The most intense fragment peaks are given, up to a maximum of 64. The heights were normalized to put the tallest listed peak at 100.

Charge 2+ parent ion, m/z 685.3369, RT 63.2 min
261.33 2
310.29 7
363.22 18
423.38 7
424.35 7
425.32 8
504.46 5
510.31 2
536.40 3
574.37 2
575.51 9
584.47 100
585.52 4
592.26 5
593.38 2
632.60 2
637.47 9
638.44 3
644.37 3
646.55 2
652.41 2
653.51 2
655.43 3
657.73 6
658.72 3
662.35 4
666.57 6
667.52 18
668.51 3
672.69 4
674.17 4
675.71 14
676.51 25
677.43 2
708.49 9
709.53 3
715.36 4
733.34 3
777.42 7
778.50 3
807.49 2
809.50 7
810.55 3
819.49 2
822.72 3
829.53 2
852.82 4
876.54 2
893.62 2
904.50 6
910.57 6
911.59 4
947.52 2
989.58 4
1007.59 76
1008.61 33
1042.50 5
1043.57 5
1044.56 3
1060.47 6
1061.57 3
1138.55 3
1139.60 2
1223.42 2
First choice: SDC[+57.0215]PTTATLIYK
Confidence in the match: 99%
Modified residues: carbamidomethylation on C3
Theoretical neutral mass: 1368.6595 Da
Mass error: -0.2 ppm
Bonds covered: 9 of 11
Order not fixed by the main ion series: S1-D2, Y11-K12
What each peak is:
261.33 2 unassigned
310.29 7 y2
363.22 18 b3
423.38 7 y3
424.35 7 unassigned
425.32 8 unassigned
504.46 5 y9++
510.31 2 unassigned
536.40 3 y4
574.37 2 unassigned
575.51 9 y10-H2O++
584.47 100 y10++
585.52 4 unassigned
592.26 5 unassigned
593.38 2 unassigned
632.60 2 unassigned
637.47 9 y5
638.44 3 y5 isotope
644.37 3 b6-H2O
646.55 2 unassigned
652.41 2 unassigned
653.51 2 unassigned
655.43 3 unassigned
657.73 6 unassigned
658.72 3 unassigned
662.35 4 b6
666.57 6 unassigned
667.52 18 unassigned
668.51 3 unassigned
672.69 4 unassigned
674.17 4 unassigned
675.71 14 unassigned
676.51 25 parent-H2O++
677.43 2 unassigned
708.49 9 y6
709.53 3 y6 isotope
715.36 4 b7-H2O
733.34 3 b7
777.42 7 unassigned
778.50 3 unassigned
807.49 2 unassigned
809.50 7 y7
810.55 3 y7 isotope
819.49 2 unassigned
822.72 3 unassigned
829.53 2 unassigned
852.82 4 unassigned
876.54 2 unassigned
893.62 2 y8-NH3
904.50 6 unassigned
910.57 6 y8
911.59 4 y8 isotope
947.52 2 b9
989.58 4 y9-H2O
1007.59 76 y9
1008.61 33 y9 isotope
1042.50 5 b10-H2O
1043.57 5 unassigned
1044.56 3 unassigned
1060.47 6 b10
1061.57 3 b10 isotope
1138.55 3 unassigned
1139.60 2 unassigned
1223.42 2 unassigned

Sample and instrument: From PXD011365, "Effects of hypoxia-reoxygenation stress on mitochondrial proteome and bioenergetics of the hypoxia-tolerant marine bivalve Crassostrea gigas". Source organism: Magallana gigas. Recorded for this sample: material: gill mitochondria; extract: phosphoprotein-enriched mitochondrial proteins. The protease used was trypsin. Dissociation method: CID. Expect fragment mass errors of up to 0.5 m/z.